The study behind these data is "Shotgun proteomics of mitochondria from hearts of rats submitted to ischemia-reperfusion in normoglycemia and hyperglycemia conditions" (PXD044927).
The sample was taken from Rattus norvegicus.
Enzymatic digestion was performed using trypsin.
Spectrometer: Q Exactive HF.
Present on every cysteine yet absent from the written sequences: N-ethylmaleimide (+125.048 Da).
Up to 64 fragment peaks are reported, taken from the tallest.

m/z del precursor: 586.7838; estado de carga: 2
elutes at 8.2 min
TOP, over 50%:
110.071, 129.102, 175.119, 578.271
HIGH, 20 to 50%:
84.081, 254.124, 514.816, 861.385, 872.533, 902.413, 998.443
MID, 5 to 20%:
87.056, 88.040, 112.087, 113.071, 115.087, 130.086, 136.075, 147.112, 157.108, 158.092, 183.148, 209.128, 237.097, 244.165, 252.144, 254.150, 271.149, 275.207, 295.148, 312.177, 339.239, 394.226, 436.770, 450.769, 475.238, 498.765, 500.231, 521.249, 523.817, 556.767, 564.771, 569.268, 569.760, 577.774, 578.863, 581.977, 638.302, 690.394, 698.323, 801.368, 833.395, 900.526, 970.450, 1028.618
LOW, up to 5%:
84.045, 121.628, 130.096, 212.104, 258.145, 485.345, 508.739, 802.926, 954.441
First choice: NRTYYYHR [firm, 99%]
PTMs: none; Molecular formula: C53H73N17O14; Theoretical neutral mass: 1171.5523 Da; Precursor error: +0.6 ppm; Matched intensity: 52%; Cleavages seen: 6 of 7; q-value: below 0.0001; Protein: NADH dehydrogenase [ubiquinone] 1 beta subcomplex subunit 10 (Ndufb10, A6HCX0); Organism: Rattus norvegicus; Neutral mass: 1171.553 Da; Order not shown by the fragments: N1-R2
Fragment ions: a1 (87.056) | imm. H (110.071) | imm. R-NH3 (112.087) | imm. Y (136.075) | y1-H2O (157.108) | y1-NH3 (158.092) | y1 (175.119) | b2-NH3 (254.124) | b2 (271.149) | y2-NH3 (295.148) | y2 (312.177) | y3 (475.238) | y7-NH3(2+) (521.249) | prec-H2O(2+) (577.774) | prec-NH3(2+) (578.271) | y4 (638.302) | b5 (698.323) | y5 (801.368) | a6 (833.395) | b6 (861.385) | y6 (902.413) | a7 (970.450) | b7 (998.443)